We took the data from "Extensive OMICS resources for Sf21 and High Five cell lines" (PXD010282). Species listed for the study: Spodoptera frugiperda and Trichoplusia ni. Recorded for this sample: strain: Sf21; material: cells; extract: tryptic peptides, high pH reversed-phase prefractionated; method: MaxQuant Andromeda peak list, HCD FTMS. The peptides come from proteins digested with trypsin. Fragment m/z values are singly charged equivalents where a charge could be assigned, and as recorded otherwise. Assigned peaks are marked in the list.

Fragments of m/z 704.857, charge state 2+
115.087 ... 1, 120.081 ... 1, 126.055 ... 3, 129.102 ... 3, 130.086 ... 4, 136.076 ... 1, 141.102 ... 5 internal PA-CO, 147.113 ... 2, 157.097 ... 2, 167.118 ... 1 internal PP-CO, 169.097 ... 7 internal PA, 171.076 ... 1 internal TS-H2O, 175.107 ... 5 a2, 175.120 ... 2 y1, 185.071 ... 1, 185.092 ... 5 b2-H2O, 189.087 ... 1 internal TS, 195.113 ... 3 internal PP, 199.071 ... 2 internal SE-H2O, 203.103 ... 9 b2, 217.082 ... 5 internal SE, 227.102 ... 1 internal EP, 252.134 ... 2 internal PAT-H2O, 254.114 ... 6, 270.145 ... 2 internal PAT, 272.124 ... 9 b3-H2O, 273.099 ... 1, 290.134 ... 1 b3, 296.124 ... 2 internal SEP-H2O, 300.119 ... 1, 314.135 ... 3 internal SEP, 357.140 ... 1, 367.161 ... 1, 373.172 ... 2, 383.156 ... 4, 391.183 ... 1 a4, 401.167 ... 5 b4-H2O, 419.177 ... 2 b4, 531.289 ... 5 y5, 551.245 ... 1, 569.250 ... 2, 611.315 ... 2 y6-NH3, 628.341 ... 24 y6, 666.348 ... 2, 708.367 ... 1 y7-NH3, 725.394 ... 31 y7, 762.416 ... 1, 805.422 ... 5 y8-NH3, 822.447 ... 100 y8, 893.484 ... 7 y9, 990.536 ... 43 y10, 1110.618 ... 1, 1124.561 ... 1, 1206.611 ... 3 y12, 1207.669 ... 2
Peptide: TTSEPAPPPPATSR [0.99]
PTMs: none; Formula: C60H97N17O22; Calculated monoisotopic mass: 1407.6994 Da; Intensity explained: 87%; Bond coverage: 9 of 13; Precursor neutral mass: 1407.699 Da; Stretches of unproven order: P10-S13